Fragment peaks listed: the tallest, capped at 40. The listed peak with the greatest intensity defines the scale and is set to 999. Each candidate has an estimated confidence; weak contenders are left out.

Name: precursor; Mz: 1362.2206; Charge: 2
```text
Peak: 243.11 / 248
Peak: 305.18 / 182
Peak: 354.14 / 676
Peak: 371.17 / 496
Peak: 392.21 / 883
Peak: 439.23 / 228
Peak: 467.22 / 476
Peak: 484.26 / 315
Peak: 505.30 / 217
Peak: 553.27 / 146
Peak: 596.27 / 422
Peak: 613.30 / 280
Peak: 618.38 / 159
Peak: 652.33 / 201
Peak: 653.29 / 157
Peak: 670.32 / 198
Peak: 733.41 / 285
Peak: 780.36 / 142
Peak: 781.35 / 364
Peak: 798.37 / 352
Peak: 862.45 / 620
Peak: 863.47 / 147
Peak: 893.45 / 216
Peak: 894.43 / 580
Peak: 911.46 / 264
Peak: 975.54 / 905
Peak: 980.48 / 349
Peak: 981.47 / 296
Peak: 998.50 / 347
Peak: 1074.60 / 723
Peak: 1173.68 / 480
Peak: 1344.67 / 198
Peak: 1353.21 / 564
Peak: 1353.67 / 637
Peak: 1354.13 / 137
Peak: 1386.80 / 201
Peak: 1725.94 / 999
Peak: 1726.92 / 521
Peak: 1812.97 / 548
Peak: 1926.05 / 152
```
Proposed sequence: QNQIEGQLSPNQNVVVIEDLISTGK
Estimated probability: 0.99
Other candidates: nothing close
Calculated monoisotopic mass: 2722.4137 Da
Intensity explained: 87%
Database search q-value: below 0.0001
Source protein: Orotate phosphoribosyltransferase (pyrE, F0RAL1)
Position in protein: 109-133
Protein's organism: Cellulophaga lytica
Neutral mass: 2722.427 Da
Order taken from the database: Q1-N2, P10-Q12, N13-V14, T23-K25
Assignments:
* 305.18 = y3 +TGK
* 392.21 = y4 +S
* 505.30 = y5 +I
* 618.38 = y6 +L
* 733.41 = y7 +D
* 862.45 = y8 +E
* 975.54 = y9 +I
* 1074.60 = y10 +V
* 1173.68 = y11 +V
* 1386.80 = y13 +NV
* 1725.94 = y16 +PNQ
* 863.47 = y16²⁺
* 1812.97 = y17 +S
* 1926.05 = y18 +L
* 243.11 = b2 +QN
* 371.17 = b3 +Q
* 484.26 = b4 +I
* 613.30 = b5 +E
* 670.32 = b6 +G
* 798.37 = b7 +Q
* 911.46 = b8 +L
* 998.50 = b9 +S
* 354.14 = b3-NH3
* 467.22 = b4-NH3
* 596.27 = b5-NH3
* 653.29 = b6-NH3
* 780.36 = b7-H2O
* 781.35 = b7-NH3
* 893.45 = b8-H2O
* 894.43 = b8-NH3
* 980.48 = b9-H2O
* 981.47 = b9-NH3
* 1353.21 = precursor-H2O²⁺
* 553.27 = internal-PNQNV

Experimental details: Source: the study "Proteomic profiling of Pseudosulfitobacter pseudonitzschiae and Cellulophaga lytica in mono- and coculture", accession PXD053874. Organisms in this study: Cellulophaga lytica and Pseudosulfitobacter pseudonitzschiae. Enzyme: trypsin. Fragmentation: HCD; instrument: Orbitrap Exploris 480.